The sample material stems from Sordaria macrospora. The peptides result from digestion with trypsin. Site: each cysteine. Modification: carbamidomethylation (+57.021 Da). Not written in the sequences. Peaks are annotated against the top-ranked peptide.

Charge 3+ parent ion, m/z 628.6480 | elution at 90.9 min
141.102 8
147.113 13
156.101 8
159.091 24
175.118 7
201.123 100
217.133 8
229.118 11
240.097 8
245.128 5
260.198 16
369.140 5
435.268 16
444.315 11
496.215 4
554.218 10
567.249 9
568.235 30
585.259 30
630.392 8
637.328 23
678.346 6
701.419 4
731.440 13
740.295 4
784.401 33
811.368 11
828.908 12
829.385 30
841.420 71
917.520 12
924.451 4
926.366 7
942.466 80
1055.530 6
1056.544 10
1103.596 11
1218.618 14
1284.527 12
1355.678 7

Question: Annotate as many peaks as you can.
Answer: y1 +R 175.118, y3 +LF 435.268, y5 +SD 637.328, y6 +F 784.401, y7 +G 841.420, b5 585.259, b7 +PF 829.385, b8 +I 942.466, b2-17 240.097, b3-17 369.140, b4-18 496.215, b5-18 567.249, b5-17 568.235, b7-18 811.368, b8-18 924.451, internal DL-28 201.123, internal PF-28 217.133, internal DL 229.118, internal PF 245.128

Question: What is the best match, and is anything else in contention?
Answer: QQEQAPFITGFSDLFR
Confidence: 0.99
Alternatives: none

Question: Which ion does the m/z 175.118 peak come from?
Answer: That's y1 at m/z 175.118, in other words the last residue (R), charge 1+.

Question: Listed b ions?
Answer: b5, b7 and b8.

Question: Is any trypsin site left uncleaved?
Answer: None.